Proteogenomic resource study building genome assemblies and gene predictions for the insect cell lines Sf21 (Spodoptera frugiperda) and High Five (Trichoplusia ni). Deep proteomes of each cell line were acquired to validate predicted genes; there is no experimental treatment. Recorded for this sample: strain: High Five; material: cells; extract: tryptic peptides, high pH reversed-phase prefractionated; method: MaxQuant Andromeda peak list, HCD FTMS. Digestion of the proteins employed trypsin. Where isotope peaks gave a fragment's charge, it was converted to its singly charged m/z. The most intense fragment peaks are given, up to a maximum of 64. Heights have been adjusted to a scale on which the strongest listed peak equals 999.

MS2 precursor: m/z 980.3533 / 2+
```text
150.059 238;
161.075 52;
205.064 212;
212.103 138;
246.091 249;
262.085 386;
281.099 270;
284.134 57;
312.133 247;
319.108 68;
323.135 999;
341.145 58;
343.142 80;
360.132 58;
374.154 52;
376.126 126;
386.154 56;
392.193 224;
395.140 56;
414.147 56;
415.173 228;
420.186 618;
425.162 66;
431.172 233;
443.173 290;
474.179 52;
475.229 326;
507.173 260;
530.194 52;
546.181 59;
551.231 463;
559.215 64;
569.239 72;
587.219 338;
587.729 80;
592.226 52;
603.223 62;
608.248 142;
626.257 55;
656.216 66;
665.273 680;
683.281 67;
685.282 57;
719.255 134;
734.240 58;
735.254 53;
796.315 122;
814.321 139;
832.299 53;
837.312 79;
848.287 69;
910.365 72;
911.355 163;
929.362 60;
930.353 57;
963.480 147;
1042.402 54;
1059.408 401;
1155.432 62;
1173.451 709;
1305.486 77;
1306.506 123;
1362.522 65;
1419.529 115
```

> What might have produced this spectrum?
EPNPMGGMGGMGGMGGM(+15.99)GGMM
Reliability: very likely, 95%
Close rivals: -

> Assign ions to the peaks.
150.06	y1
281.10	y2
395.14	y4
656.22	y7
341.15	b3
569.24	b5
626.26	b6
683.28	b7
814.32	b8
1059.41	b11
1173.45	b13
323.14	b3-H2O
420.19	b4-H2O
551.23	b5-H2O
608.25	b6-H2O
665.27	b7-H2O
796.32	b8-H2O
910.37	b10-H2O
911.36	b10-NH3
1155.43	b13-H2O
205.06	int(GM(+15.99))
212.10	int(PN)
246.09	int(MGG)
262.09	int(GGM(+15.99))
319.11	int(GGM(+15.99)G)
343.14	int(NPM)